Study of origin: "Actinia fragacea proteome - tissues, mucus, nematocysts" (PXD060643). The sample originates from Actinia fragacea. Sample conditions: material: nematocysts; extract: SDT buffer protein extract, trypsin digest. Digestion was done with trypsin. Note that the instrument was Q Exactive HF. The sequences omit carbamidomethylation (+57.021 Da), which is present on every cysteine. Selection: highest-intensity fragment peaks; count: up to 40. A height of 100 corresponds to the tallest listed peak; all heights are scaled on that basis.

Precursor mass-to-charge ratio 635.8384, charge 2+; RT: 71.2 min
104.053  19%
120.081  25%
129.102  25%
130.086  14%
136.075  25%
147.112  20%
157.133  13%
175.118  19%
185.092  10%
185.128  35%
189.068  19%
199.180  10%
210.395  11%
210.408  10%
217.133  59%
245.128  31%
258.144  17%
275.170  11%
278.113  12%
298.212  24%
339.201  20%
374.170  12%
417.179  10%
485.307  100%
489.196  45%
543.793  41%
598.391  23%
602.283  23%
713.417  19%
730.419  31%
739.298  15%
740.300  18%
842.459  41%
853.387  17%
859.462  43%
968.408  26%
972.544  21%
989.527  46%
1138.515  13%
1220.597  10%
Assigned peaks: 485.307 y4+; 989.527 y8+; 489.196 internal-PFED; 842.459 y7+; 543.793 y9++; 129.102 y1-H2O+; 120.081 imm(F); 598.391 y5+; 602.283 internal-PFEDI; 339.201 internal-PLQ; 147.112 y1+; 713.417 y6+; 258.144 y2-NH3+; 130.086 y1-NH3+; 374.170 internal-PFE; 275.170 y2+; 185.092 b2+
Proposed sequence: [Acetyl]-AAPFEDIPLQK 99%
Chemical formula: C59H91N13O18
Explained intensity: 50%
Backbone bonds with an ion: 8 of 10
Protein match: Aminopeptidase (LOC116303099, A0A6P8IPN2)
Location: 2-12
Order taken from the database: A1-A2, P8-L9